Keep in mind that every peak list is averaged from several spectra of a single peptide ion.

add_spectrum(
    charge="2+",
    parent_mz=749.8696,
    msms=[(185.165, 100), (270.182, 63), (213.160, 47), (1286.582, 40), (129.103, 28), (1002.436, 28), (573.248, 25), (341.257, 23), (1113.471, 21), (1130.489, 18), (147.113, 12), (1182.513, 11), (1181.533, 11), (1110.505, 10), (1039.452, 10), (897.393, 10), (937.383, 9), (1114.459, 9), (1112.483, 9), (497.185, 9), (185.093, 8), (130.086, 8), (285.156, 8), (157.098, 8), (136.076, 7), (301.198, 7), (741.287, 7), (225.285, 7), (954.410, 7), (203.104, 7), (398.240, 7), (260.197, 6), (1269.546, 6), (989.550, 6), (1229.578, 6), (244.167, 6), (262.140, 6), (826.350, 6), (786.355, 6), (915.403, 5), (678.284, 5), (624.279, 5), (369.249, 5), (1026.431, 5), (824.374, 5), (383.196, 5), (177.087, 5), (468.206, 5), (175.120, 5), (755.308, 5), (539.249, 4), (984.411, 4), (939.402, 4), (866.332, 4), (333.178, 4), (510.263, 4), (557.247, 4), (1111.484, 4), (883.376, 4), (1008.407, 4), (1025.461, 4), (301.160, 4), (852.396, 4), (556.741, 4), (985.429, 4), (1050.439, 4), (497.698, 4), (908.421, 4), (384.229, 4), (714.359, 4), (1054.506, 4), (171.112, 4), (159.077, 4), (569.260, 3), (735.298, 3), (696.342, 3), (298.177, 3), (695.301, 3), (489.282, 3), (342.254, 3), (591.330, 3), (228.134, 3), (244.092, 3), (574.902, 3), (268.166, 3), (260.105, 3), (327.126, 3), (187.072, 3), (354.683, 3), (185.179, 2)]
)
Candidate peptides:
  VIGVQSENVHGMAAS, very high
Modified residues: none; Elemental formula: C62H103N19O22S; Monoisotopic mass: 1497.7246 Da; Matched intensity: 63%
Annotated peaks: {"internal GV-CO": 129.103, "internal GV": 157.098, "y2-H2O": 159.077, "internal IG": 171.112, "y2": 177.087, "a2": 185.165, "b2": 213.160, "internal VQ": 228.134, "internal EN": 244.092, "internal GMA": 260.105, "b3": 270.182, "internal GVQ": 285.156, "a4": 341.257, "a4 isotope": 342.254, "b4": 369.249, "internal IGVQ": 398.240, "y11-H2O^2": 556.741, "y11-H2O^2 isotope": 557.247, "y6": 573.248, "y8": 786.355, "y9-H2O": 897.393, "y9": 915.403, "y10-H2O": 984.411, "y10-H2O isotope": 985.429, "y10": 1002.436, "y11-H2O": 1112.483, "y11-NH3": 1113.471, "y11-NH3 isotope": 1114.459, "y11": 1130.489, "y12": 1229.578, "y13-NH3": 1269.546, "y13": 1286.582}

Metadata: Organism(s): Escherichia coli. The fragmentation method was HCD.